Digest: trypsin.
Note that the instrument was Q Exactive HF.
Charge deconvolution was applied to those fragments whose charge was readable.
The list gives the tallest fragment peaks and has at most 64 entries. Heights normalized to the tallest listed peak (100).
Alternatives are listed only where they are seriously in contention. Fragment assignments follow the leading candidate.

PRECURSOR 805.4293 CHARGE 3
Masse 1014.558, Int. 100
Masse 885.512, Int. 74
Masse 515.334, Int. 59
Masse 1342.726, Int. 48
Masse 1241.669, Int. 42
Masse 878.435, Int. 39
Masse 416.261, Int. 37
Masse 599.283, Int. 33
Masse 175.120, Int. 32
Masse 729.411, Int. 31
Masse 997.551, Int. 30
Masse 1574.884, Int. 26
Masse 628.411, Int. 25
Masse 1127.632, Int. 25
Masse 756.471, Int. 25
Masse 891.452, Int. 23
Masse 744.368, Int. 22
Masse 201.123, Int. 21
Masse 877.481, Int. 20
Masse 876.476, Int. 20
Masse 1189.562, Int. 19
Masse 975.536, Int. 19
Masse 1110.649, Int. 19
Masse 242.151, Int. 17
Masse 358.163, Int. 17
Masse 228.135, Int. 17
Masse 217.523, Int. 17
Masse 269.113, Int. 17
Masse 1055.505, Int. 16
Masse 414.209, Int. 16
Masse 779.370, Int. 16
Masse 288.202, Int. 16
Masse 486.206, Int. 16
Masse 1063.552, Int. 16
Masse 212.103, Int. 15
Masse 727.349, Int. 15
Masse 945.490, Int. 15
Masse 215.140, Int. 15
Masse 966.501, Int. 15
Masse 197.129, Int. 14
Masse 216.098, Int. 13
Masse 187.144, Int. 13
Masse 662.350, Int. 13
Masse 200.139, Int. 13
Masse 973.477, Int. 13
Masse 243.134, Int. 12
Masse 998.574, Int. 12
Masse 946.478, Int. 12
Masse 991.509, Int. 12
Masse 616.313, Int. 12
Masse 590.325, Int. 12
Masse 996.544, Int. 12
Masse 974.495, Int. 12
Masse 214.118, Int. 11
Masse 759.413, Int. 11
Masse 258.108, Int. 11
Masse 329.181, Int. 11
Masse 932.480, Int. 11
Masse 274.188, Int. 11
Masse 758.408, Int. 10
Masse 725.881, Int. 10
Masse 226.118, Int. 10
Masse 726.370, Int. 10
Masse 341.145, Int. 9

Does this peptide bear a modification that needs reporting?
Yes, record oxidation on M3.

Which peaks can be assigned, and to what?
175.120 [y1 +R], 288.202 [y2 +L], 416.261 [y3 +Q], 515.334 [y4 +V], 628.411 [y5 +I], 756.471 [y6 +Q], 885.512 [y7 +E], 1014.558 [y8 +E], 1127.632 [y9 +L], 1241.669 [y10 +N], 1342.726 [y11 +T], 242.151 [b2 +QL], 616.313 [b5 +M(+15.99)NL], 744.368 [b6 +Q], 973.477 [b8 +TQ], 996.544 [y8-18], 486.206 [b4-17], 599.283 [b5-17], 726.370 [b6-18], 727.349 [b6-17], 1055.505 [b9-17], 200.139 [int(NL-28)], 201.123 [int(VT)], 215.140 [int(LE-28)], 216.098 [int(TN)], 228.135 [int(NL)], 243.134 [int(LE)], 258.108 [int(EQ)], 329.181 [int(TQV)]

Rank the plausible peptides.
QLM(+15.99)NLQTQVTNLEEQIVQLR - almost certain

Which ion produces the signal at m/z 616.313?
m/z 616.313 is labelled b5, which refers to the first 5 residues (QLMNL), charge 1+.

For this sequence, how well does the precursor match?
+1.1 ppm, based on a calculated m/z of 805.4284.

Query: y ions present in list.
y1, y2, y3, y4, y5, y6, y7, y8, y9, y10 and y11.